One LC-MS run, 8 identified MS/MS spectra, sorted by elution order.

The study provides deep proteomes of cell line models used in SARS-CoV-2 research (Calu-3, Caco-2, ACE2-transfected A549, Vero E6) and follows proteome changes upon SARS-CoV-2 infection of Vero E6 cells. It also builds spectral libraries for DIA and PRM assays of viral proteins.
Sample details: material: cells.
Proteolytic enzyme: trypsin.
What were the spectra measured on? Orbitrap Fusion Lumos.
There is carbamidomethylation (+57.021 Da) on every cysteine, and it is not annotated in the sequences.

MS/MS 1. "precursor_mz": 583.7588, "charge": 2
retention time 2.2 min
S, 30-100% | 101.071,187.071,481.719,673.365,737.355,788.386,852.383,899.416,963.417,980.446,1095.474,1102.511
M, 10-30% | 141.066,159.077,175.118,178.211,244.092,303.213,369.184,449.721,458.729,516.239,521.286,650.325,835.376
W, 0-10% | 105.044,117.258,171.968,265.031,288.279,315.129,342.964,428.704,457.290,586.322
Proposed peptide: ADQDSEAM(ox)KR
Certainty: very high
Chemical formula: C44H75N15O20S
Measured neutral mass: 1165.503 Da
Stretches of unproven order: A7-M8
Assigned peaks:
immonium Q: 101.071
a2: 159.077
y1: 175.118
b2: 187.071
internal-DQ: 244.092
y2: 303.213
b3: 315.129
y6++: 369.184
y4-CH4SO: 457.290
y8-H2O++: 481.719
y4: 521.286
y5: 650.325
y6-CH4SO: 673.365
y6: 737.355
y7-CH4SO: 788.386
y7: 852.383
y8-NH3: 963.417
y8: 980.446
y9: 1095.474

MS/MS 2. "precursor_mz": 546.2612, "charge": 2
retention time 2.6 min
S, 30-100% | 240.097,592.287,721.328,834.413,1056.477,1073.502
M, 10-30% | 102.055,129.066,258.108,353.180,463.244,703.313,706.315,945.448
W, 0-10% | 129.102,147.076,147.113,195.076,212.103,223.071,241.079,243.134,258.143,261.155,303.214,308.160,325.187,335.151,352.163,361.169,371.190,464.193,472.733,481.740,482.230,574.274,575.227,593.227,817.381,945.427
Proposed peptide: EQLEECRK
Certainty: very high
Chemical formula: C43H74N14O17S
Measured neutral mass: 1090.508 Da
Stretches of unproven order: none
Assigned peaks:
a1: 102.055
y1-H2O: 129.102
y1: 147.113
b2-H2O: 240.097
b2-NH3: 241.079
internal-LE: 243.134
b2: 258.108
y2: 303.214
y5-H2O++: 352.163
b3-H2O: 353.180
y5++: 361.169
b3: 371.190
y3: 463.244
y7-H2O++: 472.733
y7++: 481.740
y4-H2O: 574.274
internal-EECR: 575.227
y4: 592.287
y5-H2O: 703.313
y5: 721.328
y6-NH3: 817.381
y6: 834.413
y7-NH3: 945.448

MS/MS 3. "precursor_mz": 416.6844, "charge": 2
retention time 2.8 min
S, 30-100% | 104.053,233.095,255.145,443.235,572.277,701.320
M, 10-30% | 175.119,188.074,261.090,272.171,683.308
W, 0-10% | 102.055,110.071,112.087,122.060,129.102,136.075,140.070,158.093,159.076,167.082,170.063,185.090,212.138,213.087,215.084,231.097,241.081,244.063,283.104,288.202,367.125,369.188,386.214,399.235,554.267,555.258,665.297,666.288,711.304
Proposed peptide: MEEGNPR
Certainty: very high
Chemical formula: C32H53N11O13S
Measured neutral mass: 831.354 Da
Stretches of unproven order: none
Assigned peaks:
immonium E: 102.055
immonium M: 104.053
immonium R-NH3: 112.087
y1-NH3: 158.093
y1: 175.119
a2: 233.095
y2-NH3: 255.145
b2: 261.090
y2: 272.171
y3-NH3: 369.188
y3: 386.214
y4: 443.235
y5-H2O: 554.267
y5: 572.277
y6-H2O: 683.308
y6: 701.320

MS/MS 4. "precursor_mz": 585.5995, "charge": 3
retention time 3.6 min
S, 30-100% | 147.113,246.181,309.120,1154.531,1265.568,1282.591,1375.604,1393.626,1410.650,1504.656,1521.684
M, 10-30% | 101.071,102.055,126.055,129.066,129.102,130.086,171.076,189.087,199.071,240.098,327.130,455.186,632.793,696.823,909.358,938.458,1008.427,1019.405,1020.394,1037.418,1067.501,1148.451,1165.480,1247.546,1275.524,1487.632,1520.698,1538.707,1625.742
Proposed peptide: ESQQQSEDREYEVK
Certainty: very high
Chemical formula: C71H111N21O31
Measured neutral mass: 1753.777 Da
Stretches of unproven order: D8-E12
Assigned peaks:
immonium Q: 101.071
a1: 102.055
y1-H2O: 129.102
y1-NH3: 130.086
y1: 147.113
a2: 189.087
b2-H2O: 199.071
y2: 246.181
b3-H2O: 327.130
b4-H2O: 455.186
y10-H2O++: 632.793
y11-H2O++: 696.823
y7: 938.458
y8: 1067.501
y9: 1154.531
y10-NH3: 1265.568
y10: 1282.591
y11-NH3: 1393.626
y11: 1410.650
y12-H2O: 1520.698
y12-NH3: 1521.684
y12: 1538.707
y13: 1625.742

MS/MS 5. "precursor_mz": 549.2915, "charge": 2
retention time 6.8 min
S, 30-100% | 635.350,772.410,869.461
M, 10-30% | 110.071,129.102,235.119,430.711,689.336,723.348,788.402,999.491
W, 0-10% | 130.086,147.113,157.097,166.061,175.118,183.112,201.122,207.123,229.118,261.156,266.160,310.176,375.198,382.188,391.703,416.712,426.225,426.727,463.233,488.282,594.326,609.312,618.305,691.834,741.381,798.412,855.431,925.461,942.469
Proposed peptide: LDPHFLNNK
Certainty: very high
Chemical formula: C50H76N14O14
Measured neutral mass: 1096.568 Da
Stretches of unproven order: L1-D2
Assigned peaks:
immonium H: 110.071
y1-H2O: 129.102
y1-NH3: 130.086
y1: 147.113
a2: 201.122
internal-PH-CO: 207.123
b2: 229.118
internal-PH: 235.119
y2: 261.156
y3: 375.198
internal-PHF: 382.188
b4: 463.233
y4: 488.282
internal-PHFLN: 609.312
y5: 635.350
y6: 772.410
y7: 869.461

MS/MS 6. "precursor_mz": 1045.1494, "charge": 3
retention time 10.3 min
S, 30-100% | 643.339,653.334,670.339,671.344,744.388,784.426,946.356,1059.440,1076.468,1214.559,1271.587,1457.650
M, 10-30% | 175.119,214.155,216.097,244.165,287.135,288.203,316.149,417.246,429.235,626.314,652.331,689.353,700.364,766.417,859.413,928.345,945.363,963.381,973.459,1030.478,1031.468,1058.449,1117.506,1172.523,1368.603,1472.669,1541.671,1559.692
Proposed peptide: QICCHTYLLTNAVSSNGPSGNDTPEELR
Certainty: very high
Chemical formula: C129H205N39O48S2
Measured neutral mass: 3132.426 Da
Stretches of unproven order: Q1-Y7, L9-V13, S15-N16, P24-E25
Assigned peaks:
y1: 175.119
a2: 214.155
internal-TN: 216.097
internal-TNA: 287.135
y2: 288.203
y3: 417.246
y5-NH3: 626.314
y5: 643.339
y6: 744.388
y7: 859.413
b7-H2O: 945.363
b7-NH3: 946.356
b7: 963.381
y8: 973.459
y9: 1030.478
b8-H2O: 1058.449
b8-NH3: 1059.440
b8: 1076.468
y10: 1117.506
b9-NH3: 1172.523
y11: 1214.559
y12: 1271.587
y13-NH3: 1368.603
y14: 1472.669
y15-H2O: 1541.671
y15: 1559.692

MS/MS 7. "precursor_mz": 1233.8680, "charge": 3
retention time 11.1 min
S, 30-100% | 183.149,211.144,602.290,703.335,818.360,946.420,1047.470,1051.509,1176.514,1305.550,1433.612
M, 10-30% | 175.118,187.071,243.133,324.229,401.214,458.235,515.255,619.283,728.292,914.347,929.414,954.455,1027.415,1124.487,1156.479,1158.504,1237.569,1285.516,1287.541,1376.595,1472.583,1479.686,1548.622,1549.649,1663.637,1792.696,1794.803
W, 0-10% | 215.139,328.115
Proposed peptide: LPLPDDREDGELEEGELEDDGAEETQDTSGGPER
Certainty: very high
Chemical formula: C149H231N41O69
Measured neutral mass: 3698.582 Da
Stretches of unproven order: L1-P2, P4-D9, G10-E11, L12-E13, E14-E16, P32-E33
Assigned peaks:
y1: 175.118
a2: 183.149
internal-GE: 187.071
b2: 211.144
internal-EL-CO: 215.139
internal-EL: 243.133
b3: 324.229
internal-PDD: 328.115
y3: 401.214
y4: 458.235
y5: 515.255
y6: 602.290
b11++: 619.283
y7: 703.335
y8: 818.360
y9: 946.420
b17++: 954.455
y10: 1047.470
b9: 1051.509
y11-H2O: 1158.504
y11: 1176.514
b11: 1237.569
y12-H2O: 1287.541
y12: 1305.550
y13: 1376.595
y14: 1433.612
b13: 1479.686
y15: 1548.622
b28++: 1549.649
y16: 1663.637
y17: 1792.696
b16: 1794.803

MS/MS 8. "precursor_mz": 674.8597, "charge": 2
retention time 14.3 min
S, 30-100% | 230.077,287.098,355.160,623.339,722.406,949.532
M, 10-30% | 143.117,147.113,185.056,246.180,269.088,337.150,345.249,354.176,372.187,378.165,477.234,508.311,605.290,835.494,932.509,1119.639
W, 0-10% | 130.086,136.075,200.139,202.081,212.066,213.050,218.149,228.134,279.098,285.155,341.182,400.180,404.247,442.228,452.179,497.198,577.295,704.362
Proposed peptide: DNGINLVDYVVK
Certainty: very high
Chemical formula: C60H97N15O20
Measured neutral mass: 1347.705 Da
Stretches of unproven order: D1-N2
Assigned peaks:
y1-NH3: 130.086
immonium Y: 136.075
y1: 147.113
internal-IN-CO: 200.139
a2: 202.081
b2-H2O: 212.066
b2-NH3: 213.050
internal-IN: 228.134
b2: 230.077
y2: 246.180
b3-H2O: 269.088
internal-DY: 279.098
internal-NGI: 285.155
b3: 287.098
y3: 345.249
a4: 372.187
internal-VDY: 378.165
b4: 400.180
internal-NLVD: 442.228
internal-VDYV: 477.234
b5-NH3: 497.198
y4: 508.311
y5: 623.339
y6: 722.406
y7: 835.494
y8-NH3: 932.509
y8: 949.532
y10: 1119.639